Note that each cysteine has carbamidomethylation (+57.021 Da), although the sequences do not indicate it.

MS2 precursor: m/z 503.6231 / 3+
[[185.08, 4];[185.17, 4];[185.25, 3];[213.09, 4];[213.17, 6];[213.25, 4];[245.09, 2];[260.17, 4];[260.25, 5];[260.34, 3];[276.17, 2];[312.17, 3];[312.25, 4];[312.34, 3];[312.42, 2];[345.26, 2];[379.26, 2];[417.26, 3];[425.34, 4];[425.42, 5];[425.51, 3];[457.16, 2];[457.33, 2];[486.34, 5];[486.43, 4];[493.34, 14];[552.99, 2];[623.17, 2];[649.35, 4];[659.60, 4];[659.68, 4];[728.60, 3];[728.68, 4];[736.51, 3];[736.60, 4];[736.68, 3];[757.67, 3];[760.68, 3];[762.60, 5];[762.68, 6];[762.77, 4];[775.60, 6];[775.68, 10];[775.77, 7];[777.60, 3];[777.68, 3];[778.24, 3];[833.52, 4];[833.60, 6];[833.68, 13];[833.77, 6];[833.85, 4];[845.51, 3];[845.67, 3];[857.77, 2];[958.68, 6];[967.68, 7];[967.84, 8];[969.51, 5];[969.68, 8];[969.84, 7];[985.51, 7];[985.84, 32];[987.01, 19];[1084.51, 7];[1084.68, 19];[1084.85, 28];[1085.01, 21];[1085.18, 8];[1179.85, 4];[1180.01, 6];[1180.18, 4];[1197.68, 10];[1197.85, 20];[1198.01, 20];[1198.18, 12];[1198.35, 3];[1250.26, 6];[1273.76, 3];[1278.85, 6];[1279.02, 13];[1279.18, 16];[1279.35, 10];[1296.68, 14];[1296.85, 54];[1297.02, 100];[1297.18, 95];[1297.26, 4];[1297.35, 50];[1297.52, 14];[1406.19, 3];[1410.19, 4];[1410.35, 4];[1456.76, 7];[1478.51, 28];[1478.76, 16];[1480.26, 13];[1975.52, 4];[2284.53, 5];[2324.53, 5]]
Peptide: VIVLGTNHAGTTAVR 90%
Formula: C65H113N21O20; Calculated monoisotopic mass: 1507.8471 Da; Precursor error: +0.3 ppm; Bond coverage: 4 of 14; Protein match: NADH oxidase (TS59_0297, A0AAE2EHJ7); Protein positions: 3-17; Order not shown by the fragments: G5-R15
Matched peaks: 185.25 a2, 213.25 b2, 312.34 b3, 425.42 b4, 649.35 y13++, 1084.85 y11, 1179.85 y12-H2O, 1198.01 y12, 1279.02 y13-H2O, 1297.02 y13, 1410.19 y14

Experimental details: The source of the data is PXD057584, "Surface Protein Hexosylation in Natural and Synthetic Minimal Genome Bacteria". The study covers Mycoplasmoides genitalium G37 and Mycoplasma mycoides subsp. capri str. GM12. The enzyme used for digestion was trypsin. Instrument used: LTQ Orbitrap Velos Pro. Fragment m/z values are accurate only to about 0.5.